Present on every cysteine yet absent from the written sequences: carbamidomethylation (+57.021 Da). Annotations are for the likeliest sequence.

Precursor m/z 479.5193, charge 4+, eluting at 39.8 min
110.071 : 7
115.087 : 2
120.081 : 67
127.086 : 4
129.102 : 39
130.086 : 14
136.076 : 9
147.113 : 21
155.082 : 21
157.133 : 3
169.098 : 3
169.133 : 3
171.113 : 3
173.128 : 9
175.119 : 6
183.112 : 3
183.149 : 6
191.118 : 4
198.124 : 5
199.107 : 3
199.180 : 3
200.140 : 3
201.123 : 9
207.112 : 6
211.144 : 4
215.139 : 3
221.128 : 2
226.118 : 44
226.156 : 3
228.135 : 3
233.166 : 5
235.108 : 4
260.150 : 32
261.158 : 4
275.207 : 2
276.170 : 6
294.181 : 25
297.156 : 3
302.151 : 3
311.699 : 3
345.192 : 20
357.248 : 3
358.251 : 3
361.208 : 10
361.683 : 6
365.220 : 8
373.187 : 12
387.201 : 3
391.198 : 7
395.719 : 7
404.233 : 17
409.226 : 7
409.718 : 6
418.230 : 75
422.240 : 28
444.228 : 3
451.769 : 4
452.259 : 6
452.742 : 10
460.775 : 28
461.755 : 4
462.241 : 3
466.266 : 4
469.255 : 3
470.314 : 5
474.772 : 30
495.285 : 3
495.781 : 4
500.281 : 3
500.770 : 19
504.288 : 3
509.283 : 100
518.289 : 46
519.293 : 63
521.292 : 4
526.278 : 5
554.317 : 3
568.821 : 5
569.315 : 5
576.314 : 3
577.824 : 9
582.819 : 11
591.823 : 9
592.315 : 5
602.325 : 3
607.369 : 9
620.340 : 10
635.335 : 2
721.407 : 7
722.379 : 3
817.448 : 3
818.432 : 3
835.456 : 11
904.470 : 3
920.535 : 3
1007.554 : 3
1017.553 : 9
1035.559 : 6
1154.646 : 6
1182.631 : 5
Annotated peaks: y1 = 147.113, y2 = 294.181, y3 = 365.220, y3^2 = 183.112, y4 = 422.240, y5 = 519.293, y5^2 = 260.150, y6 = 620.340, b2 = 201.123, b5 = 607.369, b6 = 721.407, b6^2 = 361.208, b7 = 835.456, b7^2 = 418.230, b8^2 = 474.772, b9 = 1035.559, b9^2 = 518.289, b10 = 1182.631, b10^2 = 591.823, b12^3 = 466.266, y1-H2O = 129.102, y1-NH3 = 130.086, y2-H2O = 276.170, y6-H2O = 602.325, b7-H2O = 817.448, b7-NH3 = 818.432, b7-H2O^2 = 409.226, b7-NH3^2 = 409.718, b9-H2O = 1017.553, b9-H2O^2 = 509.283, b10-H2O^2 = 582.819, a2 = 173.128, a10 = 1154.646, int(PG-CO) = 127.086, int(PG) = 155.082, int(TP-CO) = 171.113, int(TP) = 199.107, int(NL-CO) = 200.140, int(SF-CO) = 207.112, int(IT) = 215.139, int(PGA) = 226.118, int(NL) = 228.135, int(FI-CO) = 233.166, int(SF) = 235.108, int(FI) = 261.158, int(PGAF) = 373.187, int(LRHN) = 521.292, imm(H) = 110.071, imm(F) = 120.081
Peptide: LSLRHNNLSFITPGAFK, very high
Modified residues: none | Chemical formula: C88H139N25O23 | Monoisotopic mass: 1914.0476 Da

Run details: The fragments were produced by HCD. No biological sample was used; the peptides were synthesised.